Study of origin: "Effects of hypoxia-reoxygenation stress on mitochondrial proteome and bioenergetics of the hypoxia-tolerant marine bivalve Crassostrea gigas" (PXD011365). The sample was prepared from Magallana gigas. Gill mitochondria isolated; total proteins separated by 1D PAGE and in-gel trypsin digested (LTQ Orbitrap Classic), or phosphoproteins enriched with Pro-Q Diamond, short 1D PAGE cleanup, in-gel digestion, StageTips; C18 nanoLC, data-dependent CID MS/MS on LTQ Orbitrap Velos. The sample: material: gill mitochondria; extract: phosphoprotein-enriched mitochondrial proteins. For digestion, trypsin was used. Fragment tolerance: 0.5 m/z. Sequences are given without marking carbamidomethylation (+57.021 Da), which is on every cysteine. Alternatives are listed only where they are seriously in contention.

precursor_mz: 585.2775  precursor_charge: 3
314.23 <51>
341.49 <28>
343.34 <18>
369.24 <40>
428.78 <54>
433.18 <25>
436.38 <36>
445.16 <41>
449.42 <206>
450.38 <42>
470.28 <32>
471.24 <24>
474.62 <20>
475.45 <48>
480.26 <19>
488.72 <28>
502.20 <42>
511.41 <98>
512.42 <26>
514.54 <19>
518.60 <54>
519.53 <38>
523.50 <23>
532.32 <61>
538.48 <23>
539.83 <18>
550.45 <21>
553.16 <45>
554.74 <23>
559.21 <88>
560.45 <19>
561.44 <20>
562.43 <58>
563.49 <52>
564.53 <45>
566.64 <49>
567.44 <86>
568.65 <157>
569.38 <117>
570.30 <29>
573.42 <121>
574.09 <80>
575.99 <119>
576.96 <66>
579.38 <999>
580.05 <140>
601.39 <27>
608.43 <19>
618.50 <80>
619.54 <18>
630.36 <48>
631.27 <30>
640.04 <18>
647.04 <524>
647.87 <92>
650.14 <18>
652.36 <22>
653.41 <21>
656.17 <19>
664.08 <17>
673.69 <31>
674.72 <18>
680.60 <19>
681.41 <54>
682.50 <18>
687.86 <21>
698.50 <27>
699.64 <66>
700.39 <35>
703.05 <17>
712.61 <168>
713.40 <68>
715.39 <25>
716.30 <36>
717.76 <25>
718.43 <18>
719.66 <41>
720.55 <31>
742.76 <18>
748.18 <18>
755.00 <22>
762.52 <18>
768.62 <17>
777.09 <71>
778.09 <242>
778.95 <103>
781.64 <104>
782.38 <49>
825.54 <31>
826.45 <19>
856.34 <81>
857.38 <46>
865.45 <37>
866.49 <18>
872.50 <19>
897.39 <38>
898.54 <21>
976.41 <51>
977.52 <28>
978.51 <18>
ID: QAMMGVDRPSPFFDR
Assignment confidence: 99%
Elemental formula: C76H116N22O22S2
Calculated mass: 1752.8076 Da
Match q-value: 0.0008
Measured neutral mass: 1752.811 Da
Order not fixed by the main ion series: Q1-A2, P9-S10, P11-R15
Fragment assignments: 511.41 is y8++ | 568.65 is y9++ | 579.38 is p-H2O+++ | 618.50 is y10++ | 647.04 is y11++ | 681.41 is y5+ | 682.50 is y5+ M+1 | 712.61 is y12++ | 778.09 is y13++ | 781.64 is b14-H2O++ | 865.45 is y7+ | 866.49 is y7+ M+1